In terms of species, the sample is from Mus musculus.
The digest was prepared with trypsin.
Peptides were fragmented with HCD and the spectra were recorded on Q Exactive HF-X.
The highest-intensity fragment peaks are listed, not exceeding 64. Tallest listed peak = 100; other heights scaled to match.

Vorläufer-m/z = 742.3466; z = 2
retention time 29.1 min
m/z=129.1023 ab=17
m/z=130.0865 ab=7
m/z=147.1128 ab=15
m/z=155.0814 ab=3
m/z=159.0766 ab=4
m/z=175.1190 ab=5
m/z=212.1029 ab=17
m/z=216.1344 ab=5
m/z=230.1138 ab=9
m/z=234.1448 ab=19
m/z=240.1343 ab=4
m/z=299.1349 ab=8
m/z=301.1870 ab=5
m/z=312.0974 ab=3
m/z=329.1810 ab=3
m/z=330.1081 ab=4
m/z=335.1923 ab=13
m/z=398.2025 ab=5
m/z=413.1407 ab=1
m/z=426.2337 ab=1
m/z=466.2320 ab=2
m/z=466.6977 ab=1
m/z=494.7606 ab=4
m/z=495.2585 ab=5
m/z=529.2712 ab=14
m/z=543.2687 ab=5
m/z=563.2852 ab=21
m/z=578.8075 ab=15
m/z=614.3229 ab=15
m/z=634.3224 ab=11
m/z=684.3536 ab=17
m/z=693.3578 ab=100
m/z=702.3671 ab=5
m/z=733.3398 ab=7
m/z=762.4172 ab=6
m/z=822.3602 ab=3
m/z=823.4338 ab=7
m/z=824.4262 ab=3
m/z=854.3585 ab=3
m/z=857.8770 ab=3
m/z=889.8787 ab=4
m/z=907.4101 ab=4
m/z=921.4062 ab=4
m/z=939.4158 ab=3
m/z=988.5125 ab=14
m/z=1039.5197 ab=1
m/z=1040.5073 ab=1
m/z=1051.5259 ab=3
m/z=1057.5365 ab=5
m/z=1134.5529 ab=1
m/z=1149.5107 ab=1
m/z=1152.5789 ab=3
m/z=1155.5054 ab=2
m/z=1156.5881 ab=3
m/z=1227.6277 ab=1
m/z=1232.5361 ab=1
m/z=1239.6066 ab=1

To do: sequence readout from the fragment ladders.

Neutral precursor mass: 1482.679 Da, from m/z 742.3466 at charge 2+.

Start at 19.018 (water plus a proton) and follow the y series from the C-terminus:
y1 147.1128: +128.0950 = K
y2 234.1448: +87.0320 = S
y3 335.1923: +101.0475 = T
y4 466.2320: +131.0397 = M
y5 563.2852: +97.0532 = P
y6 634.3224: +71.0372 = A
y7 762.4172: +128.0948 = K
y9 988.5125: +226.0953 = a gap consistent with E + P
y10 1155.5054: +166.9929 = S(+79.97)
Delta (MH+ - last y): 328.18 = a gap of unknown composition

b series from the N-terminal end, starting value H+ (1.007):
b2 159.0766: +158.0693 = a gap consistent with A + S, or G + T
b3 230.1138: +71.0372 = A
b4 329.1810: +99.0672 = V
b(n) 921.4062: +592.2252 = a gap of unknown composition
b(n) 1149.5107: +228.1045 = a gap consistent with D + L/I, or E + V, or M + P, or N + N
From: last b ion; to: whole peptide (MH+ - H2O); difference: 316.16 = a gap of unknown composition

Together the steps give [158.0693]AVS(+79.97)[226.0953]KAPMTSK, with each open stretch written as its mass.

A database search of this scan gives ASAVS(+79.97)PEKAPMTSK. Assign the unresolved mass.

Gap 158.0693 -> AS (158.069)
Gap 226.0953 -> PE (226.095)
Whole peptide: calculated 1482.679 Da, measured 1482.679.

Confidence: 99%
Annotation:
y1-H2O 129.1023
y1-NH3 130.0865
y1 147.1128
b2 159.0766
b3-H2O 212.1029
y2-H2O 216.1344
b3 230.1138
y2 234.1448
a4 301.1870
b4 329.1810
y3 335.1923
b5-H3PO4 398.2025
internal-PEKA 426.2337
y4 466.2320
y9++ 494.7606
b6-H3PO4 495.2585
y10-H3PO4++ 529.2712
y5 563.2852
y11-H3PO4++ 578.8075
y12-H3PO4++ 614.3229
y6 634.3224
precursor-H3PO4++ 693.3578
precursor-H2O++ 733.3398
y7 762.4172
b9-H3PO4 823.4338
b9 921.4062
y9 988.5125
b11-H3PO4 1051.5259
y10-H3PO4 1057.5365
b11 1149.5107
b12-H3PO4 1152.5789
y10 1155.5054
b12-H2O 1232.5361
b13-H3PO4 1239.6066